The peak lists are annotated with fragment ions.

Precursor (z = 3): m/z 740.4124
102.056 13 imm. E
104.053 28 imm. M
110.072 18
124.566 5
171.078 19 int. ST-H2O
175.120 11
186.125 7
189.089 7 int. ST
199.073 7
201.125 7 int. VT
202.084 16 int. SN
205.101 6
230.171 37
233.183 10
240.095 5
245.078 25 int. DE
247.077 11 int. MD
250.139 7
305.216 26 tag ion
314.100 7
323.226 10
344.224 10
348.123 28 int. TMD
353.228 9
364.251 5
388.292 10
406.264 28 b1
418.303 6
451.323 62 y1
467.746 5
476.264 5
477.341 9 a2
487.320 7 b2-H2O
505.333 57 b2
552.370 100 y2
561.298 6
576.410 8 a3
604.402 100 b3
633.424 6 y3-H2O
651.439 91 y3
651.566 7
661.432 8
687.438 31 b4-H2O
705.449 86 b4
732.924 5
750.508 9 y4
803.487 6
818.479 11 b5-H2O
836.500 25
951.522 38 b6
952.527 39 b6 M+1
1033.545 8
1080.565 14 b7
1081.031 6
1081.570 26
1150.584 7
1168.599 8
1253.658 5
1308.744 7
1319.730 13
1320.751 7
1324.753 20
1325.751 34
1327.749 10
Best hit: [TMTpro]-TVVTMDESTSNVVTK[TMTpro] - very strong, 99%
Calculated monoisotopic mass: 2218.2012 Da | Mass error: +6.4 ppm | Intensity explained: 69% | Bonds covered: 10 of 14 | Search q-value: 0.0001 | Protein match: Protein piccolo (Pclo, Q9QYX7) | Taxon: Mus musculus | Residues the ladder does not order: M5-D6, S8-N11

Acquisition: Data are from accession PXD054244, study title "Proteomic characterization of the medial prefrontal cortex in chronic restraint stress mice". Sample: Mus musculus. The sample: material: medial prefrontal cortex. The proteins had been digested by trypsin. The instrument in this experiment was Orbitrap Fusion Lumos.